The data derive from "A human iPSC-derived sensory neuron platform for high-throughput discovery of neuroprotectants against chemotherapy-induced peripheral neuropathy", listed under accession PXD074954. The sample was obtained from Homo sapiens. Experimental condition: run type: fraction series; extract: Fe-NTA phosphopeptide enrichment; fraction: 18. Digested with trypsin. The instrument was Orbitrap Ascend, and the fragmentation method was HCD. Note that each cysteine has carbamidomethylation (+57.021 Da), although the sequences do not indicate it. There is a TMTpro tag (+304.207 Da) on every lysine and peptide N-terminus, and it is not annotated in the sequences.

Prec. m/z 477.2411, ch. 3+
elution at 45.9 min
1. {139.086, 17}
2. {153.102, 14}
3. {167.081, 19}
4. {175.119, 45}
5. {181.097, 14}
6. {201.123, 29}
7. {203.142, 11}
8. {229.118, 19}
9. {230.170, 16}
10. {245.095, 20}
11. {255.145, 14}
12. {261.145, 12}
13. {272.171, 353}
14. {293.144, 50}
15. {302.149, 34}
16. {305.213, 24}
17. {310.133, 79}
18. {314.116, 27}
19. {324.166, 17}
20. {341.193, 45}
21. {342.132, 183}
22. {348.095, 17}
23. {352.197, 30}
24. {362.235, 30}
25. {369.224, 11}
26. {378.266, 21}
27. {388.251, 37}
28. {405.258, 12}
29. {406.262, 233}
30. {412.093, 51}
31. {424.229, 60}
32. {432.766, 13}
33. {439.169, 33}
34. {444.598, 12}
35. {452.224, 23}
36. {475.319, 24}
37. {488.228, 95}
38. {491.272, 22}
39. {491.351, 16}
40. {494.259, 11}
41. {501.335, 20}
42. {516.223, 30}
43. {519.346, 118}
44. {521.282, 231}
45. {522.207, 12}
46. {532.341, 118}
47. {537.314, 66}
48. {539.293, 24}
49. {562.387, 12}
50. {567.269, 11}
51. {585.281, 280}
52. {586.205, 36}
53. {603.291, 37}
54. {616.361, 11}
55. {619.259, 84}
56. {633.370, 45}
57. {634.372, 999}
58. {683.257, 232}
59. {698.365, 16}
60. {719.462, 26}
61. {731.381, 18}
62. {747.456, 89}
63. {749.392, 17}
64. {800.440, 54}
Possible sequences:
1) LTDLHQY[Phospho]R	60%
Precursor neutral mass: 1428.701 Da
Explained peaks: {"b3": 634.372, "y4++": 342.132, "b2": 519.346, "b4": 747.456, "y1": 175.119, "a4": 719.462, "whole tag": 305.213, "b2-H2O": 501.335, "a2": 491.351, "b3-H2O": 616.361}